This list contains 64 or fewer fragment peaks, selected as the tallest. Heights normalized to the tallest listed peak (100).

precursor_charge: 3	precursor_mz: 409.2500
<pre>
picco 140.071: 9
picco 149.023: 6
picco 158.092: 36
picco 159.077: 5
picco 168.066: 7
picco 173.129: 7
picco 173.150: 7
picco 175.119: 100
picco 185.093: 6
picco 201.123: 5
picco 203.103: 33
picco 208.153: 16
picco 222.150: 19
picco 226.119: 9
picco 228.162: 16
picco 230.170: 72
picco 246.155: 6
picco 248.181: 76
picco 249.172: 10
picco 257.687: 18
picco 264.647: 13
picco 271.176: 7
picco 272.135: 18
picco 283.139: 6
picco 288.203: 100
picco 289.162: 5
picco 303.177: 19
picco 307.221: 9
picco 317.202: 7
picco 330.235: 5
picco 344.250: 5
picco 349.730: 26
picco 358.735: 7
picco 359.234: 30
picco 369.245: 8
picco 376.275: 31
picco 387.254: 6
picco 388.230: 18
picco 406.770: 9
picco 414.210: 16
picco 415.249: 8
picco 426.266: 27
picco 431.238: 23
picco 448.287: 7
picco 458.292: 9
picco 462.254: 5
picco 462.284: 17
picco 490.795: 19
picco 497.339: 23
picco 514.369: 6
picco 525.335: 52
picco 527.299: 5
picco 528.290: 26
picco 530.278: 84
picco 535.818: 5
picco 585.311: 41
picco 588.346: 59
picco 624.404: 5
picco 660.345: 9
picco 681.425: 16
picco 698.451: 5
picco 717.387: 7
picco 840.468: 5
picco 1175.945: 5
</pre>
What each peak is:
| m/z | ion |
|---|---|
| 158.092 | y1-17 |
| 175.119 | y1 |
| 222.150 | b2^2+ |
| 230.170 | intact tag |
| 246.155 | y2 |
| 264.647 | y5^2+ |
| 283.139 | internal GPQ |
| 303.177 | y3 |
| 349.730 | b5^2+ |
| 414.210 | y4-17 |
| 426.266 | b2-17 |
| 431.238 | y4 |
| 462.284 | b7^2+ |
| 490.795 | b8^2+ |
| 514.369 | a3 |
| 525.335 | b3-17 |
| 528.290 | y5 |
| 585.311 | y6 |
| 624.404 | b4-17 |
| 681.425 | b5-17 |
| 698.451 | b5 |
| 840.468 | y9 |
Putative peptide: [TMT6plex]-RGVVGPQGAR, 99%
Error: +2.3 ppm; Share of listed intensity explained: 44%; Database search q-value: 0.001; Source protein: Collagen alpha-2(I) chain (COL1A2, P08123); Position in protein: 156-165; Precursor neutral mass: 1224.728 Da; Peptide ends: one end was not made by the enzyme

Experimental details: organism=Homo sapiens. Experimental condition: material: lung tissue; clinical group: never-smoker lung adenocarcinoma without EGFR or ALK alteration; extract: tryptic peptides, high-pH reversed-phase fraction, global proteome; fraction: 16. Enzyme: trypsin. The spectra come from Q Exactive, and fragmentation was by HCD.